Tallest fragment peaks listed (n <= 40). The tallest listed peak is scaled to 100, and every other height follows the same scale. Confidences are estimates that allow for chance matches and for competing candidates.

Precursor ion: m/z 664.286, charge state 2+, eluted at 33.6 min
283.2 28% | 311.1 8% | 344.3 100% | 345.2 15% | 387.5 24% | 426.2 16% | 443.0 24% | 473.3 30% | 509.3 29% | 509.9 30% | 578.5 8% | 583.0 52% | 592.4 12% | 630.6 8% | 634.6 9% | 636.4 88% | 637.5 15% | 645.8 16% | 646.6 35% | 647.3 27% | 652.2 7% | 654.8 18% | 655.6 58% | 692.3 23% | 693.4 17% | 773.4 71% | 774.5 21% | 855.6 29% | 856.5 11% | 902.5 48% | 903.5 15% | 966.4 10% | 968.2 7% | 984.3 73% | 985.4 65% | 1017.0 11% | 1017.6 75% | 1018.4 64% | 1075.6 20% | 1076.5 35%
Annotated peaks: 344.3 is y2 +YR[Label:13C(6)], 473.3 is y3 +E, 636.4 is y4 +Y, 773.4 is y5 +H, 387.5 is y5++, 902.5 is y6 +E, 1017.6 is y7 +D, 509.3 is y7++, 583.0 is y8++ +F, 311.1 is b2 +YF, 426.2 is b3 +D, 692.3 is b5 +EH, 984.3 is b7 +YE, 443.0 is y6-H2O++, 966.4 is b7-H2O, 283.2 is a2, 655.6 is precursor-H2O++, 637.5 is y4 isotope, 774.5 is y5 isotope, 903.5 is y6 isotope
Best hit: YFDEHYEYR[Label:13C(6)]
Confidence: secure
Mods: a heavy SILAC label on R9
Theoretical neutral mass: 1326.5612 Da
Cleavages seen: 7 of 8
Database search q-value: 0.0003
Residues whose order the peaks leave open: Y8-R9

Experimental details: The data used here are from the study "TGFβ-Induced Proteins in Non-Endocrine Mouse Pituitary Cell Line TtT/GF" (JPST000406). organism=Mus musculus. Conditions of this sample: strain: TtT/GF; material: cultured cells; silac mix: vehicle (light) and SB431542 TGFβ receptor I inhibitor (heavy); fraction: fraction 4. Protein cleavage by trypsin. Measured on LTQ Orbitrap. Fragment masses are of low resolution, good to about 0.5 m/z.